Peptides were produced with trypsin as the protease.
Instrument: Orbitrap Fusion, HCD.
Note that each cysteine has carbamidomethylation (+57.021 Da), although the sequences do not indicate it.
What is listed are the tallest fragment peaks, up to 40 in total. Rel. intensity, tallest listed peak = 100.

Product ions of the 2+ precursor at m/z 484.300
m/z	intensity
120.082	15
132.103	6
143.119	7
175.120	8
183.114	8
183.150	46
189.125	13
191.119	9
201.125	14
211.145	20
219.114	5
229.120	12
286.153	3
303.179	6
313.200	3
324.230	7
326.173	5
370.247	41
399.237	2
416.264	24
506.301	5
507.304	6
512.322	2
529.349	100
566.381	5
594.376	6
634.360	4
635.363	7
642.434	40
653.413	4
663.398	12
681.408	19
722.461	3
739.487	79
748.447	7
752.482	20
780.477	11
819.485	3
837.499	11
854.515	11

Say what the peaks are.
175.120 → y(1)
303.179 → y(2)
416.264 → y(3)
529.349 → y(4)
642.434 → y(5)
739.487 → y(6)
370.247 → y(6)²⁺
854.515 → y(7)
229.120 → b(2)
326.173 → b(3)
286.153 → y(2)-NH3
399.237 → y(3)-NH3
512.322 → y(4)-NH3
722.461 → y(6)-NH3
201.125 → a(2)
183.150 → internal-PI-CO
211.145 → internal-PI
324.230 → internal-PIL

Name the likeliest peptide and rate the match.
IDPILLQR [99%]

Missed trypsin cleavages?
No, none.

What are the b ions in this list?
b2 and b3.

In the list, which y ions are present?
y1, y2, y3, y4, y5, y6 and y7.